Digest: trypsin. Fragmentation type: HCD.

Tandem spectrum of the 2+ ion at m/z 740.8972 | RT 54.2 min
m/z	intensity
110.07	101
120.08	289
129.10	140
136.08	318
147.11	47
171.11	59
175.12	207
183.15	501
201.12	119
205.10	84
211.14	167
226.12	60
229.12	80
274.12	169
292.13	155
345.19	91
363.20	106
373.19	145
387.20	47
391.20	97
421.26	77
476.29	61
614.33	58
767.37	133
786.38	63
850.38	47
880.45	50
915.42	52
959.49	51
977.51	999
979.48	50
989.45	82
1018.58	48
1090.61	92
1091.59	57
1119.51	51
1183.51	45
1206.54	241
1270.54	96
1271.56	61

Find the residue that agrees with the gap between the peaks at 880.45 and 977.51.
Observed 97.06, residue mass 97.05, matched to proline (P).

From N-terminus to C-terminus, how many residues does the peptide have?
14 amino acid residues.

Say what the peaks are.
y1 +R: 175.12
y3 +FV: 421.26
y7: 767.37
y8 +I: 880.45
y9 +P: 977.51
y10 +I: 1090.61
b2 +FG: 205.10
b3 +S: 292.13
b4 +V: 391.20
y9-H2O: 959.49
b3-H2O: 274.12
b4-H2O: 373.19
a4: 363.20
internal IP-CO: 183.15
internal IS: 201.12
internal IP: 211.14
imm F: 120.08

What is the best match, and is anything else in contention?
FGSVIPISGSDFVR
Match probability: 0.90
Other contenders: nothing close